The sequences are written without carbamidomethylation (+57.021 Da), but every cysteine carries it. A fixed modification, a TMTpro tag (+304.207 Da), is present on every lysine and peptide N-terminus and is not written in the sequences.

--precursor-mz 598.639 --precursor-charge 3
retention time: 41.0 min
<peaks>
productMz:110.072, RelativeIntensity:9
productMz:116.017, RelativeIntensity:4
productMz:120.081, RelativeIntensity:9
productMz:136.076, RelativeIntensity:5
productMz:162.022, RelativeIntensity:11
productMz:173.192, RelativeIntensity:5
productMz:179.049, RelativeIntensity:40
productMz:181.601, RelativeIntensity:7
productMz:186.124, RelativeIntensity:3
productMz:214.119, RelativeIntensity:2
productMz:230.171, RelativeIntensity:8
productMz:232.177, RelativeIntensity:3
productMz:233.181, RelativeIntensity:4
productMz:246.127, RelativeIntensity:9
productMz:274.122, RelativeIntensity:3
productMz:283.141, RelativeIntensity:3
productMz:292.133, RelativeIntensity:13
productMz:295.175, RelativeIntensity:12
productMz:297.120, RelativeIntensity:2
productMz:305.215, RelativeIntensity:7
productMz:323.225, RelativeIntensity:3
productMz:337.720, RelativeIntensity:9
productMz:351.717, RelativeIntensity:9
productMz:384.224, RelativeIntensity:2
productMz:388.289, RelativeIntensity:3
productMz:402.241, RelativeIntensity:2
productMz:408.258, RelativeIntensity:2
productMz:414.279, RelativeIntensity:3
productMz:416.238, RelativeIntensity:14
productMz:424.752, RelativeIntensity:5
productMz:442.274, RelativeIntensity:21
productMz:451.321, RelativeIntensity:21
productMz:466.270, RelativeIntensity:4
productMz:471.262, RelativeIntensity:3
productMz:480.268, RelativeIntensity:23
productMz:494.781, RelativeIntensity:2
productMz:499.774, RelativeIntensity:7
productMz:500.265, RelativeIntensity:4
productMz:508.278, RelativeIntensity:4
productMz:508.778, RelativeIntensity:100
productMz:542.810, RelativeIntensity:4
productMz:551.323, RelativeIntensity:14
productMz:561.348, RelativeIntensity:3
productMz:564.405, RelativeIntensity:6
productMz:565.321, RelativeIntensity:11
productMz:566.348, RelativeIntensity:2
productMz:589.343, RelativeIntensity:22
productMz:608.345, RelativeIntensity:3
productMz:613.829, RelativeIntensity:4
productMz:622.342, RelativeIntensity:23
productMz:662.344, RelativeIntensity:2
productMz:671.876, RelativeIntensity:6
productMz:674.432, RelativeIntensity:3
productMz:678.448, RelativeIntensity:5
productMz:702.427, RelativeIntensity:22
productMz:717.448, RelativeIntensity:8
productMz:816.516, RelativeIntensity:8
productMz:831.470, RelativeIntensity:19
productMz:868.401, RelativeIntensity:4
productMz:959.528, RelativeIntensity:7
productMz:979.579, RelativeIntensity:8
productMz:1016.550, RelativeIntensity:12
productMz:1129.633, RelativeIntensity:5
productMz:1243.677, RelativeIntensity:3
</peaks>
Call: HFIEQGINVCLC
Confidence in the match: almost certain
Lower-ranked matches: none
Molecular formula: C72[13C]7H125N19[15N]2O22S2
Taxon: Mus musculus
Observed mass: 1792.895 Da
Ion assignments:
508.778 b6++
179.049 y1+
622.342 b8++
480.268 b5++
589.343 b2+
702.427 b3+
442.274 b1+
831.470 b4+
416.238 b4++
292.133 y2+
295.175 b2++
1016.550 b6+
565.321 b7++
120.081 Imm-F
351.717 b3++
110.072 Imm-H
499.774 b6-H2O++
305.215 intact tag
959.528 b5+
671.876 b9++
1129.633 b7+
500.265 b6-NH3++
613.829 b8-NH3++
674.432 a3+
274.122 y2-H2O+
186.124 int NV-CO
1243.677 b8+
561.348 a2+
414.279 a1+
471.262 b5-H2O++
214.119 int NV
384.224 int GINV

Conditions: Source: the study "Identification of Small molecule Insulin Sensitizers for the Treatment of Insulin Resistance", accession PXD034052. The biological material was derived from Mus musculus. Experimental condition: multiplex: pooled TMTpro-16plex channels of mixed experimental conditions. Digestion of the proteins employed trypsin. Spectra from Orbitrap Eclipse, fragmentation method HCD.